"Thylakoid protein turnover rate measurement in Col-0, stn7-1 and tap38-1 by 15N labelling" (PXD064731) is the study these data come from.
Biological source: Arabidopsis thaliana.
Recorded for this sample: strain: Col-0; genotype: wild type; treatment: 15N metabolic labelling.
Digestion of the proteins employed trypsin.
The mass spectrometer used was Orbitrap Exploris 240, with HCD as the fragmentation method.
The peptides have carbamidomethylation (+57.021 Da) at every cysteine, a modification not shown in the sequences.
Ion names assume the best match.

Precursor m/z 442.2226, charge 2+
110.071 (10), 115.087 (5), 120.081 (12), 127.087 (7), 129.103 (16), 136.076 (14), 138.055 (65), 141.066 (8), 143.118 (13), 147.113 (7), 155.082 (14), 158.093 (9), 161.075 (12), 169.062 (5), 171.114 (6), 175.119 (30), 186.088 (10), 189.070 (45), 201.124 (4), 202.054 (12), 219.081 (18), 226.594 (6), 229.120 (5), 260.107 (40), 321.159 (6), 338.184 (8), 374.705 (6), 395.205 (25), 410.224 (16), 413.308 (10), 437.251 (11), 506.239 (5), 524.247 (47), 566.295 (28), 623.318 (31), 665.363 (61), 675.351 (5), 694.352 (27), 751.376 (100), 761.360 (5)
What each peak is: y1 +R = 175.119, y2 +Y = 338.184, y3 +V = 437.251, y4 +E = 566.295, y5 +V = 665.363, b2 +AM[+15.9949] = 219.081, y1-NH3 = 158.093, y2-NH3 = 321.159, b2-CH4SO = 155.082, p-CH4SO²⁺ = 410.224, Y immonium = 136.076
Putative peptide: AM[+15.9949]VEVYR [confident]
PTMs: oxidation on M2
Chemical formula: C38H62N10O12S
Monoisotopic mass: 882.4269 Da
Precursor mass error: +4.2 ppm
Share of listed intensity explained: 28%
Bonds covered: 5 of 6
Precursor neutral mass: 882.431 Da